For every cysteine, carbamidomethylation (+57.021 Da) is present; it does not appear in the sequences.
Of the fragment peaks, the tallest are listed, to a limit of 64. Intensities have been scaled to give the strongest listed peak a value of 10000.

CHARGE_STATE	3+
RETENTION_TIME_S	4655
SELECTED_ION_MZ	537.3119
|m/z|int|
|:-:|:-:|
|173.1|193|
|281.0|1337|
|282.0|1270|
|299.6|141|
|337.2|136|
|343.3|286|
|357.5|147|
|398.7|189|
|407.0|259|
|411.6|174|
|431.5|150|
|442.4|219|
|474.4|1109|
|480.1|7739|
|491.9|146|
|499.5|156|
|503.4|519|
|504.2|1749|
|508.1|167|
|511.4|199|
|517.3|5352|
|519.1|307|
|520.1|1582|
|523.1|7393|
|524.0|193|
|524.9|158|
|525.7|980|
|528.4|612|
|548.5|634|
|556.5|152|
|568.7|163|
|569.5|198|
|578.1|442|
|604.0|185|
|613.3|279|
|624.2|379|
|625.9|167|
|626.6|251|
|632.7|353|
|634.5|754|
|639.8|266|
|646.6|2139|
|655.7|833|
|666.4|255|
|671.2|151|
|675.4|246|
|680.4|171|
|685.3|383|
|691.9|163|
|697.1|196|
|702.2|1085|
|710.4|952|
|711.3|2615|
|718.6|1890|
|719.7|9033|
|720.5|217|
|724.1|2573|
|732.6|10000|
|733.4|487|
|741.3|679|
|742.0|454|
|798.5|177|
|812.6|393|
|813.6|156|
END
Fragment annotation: 812.6 (y7), 407.0 (y7²⁺), 719.7 (y12²⁺), 480.1 (y12³⁺), 685.3 (b5), 634.5 (b10²⁺), 732.6 (b12²⁺), 710.4 (y12-H2O²⁺), 711.3 (y6 or y12-NH3²⁺), 813.6 (y7 iso1)
Top candidate: [+43.0058]-EPQRMLTVRIPVK
Conf.: likely

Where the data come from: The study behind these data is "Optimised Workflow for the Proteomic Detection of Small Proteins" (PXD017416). Sample source (organism): Bacillus subtilis subsp. subtilis str. 168. Recorded for this sample: strain: 168 trp+; material: cells; extract: Lys-C digest; method: LTQ Orbitrap Elite, CID. Fragment ions were generated by CID. Fragment m/z values are accurate only to about 0.5.